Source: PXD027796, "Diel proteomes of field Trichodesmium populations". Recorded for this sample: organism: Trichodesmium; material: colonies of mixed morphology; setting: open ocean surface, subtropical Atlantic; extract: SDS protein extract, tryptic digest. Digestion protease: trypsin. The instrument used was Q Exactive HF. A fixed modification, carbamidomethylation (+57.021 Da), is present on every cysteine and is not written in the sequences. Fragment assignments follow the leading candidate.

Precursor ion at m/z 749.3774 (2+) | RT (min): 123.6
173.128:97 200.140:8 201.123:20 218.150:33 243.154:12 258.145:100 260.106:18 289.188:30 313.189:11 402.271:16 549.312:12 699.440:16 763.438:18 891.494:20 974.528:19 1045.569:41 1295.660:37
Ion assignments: 218.150 [y(2) +AK], 289.188 [y(3) +A], 402.271 [y(4) +L], 763.438 [y(7) +TLM[Oxidation]], 891.494 [y(8) +Q], 201.123 [b(2) +SI], 258.145 [b(3) +G], 200.140 [y(2)-H2O], 699.440 [y(7)-CH4SO], 974.528 [y(9)-CH4SO], 1045.569 [y(10)-CH4SO], 173.128 [a(2)], 260.106 [internal GMA]
Best candidate: SIGMAM[Oxidation]QTLM[Oxidation]LAAK
Posterior probability: 85%
Close rivals: SIGM[Oxidation]AMQTLM[Oxidation]LAAK (10%)
Same sequence; the site is what is uncertain.
Formula: C62H112N16O20S3 | Theoretical neutral mass: 1496.7401 Da | Precursor mass error: +0.1 ppm | Matched intensity: 86%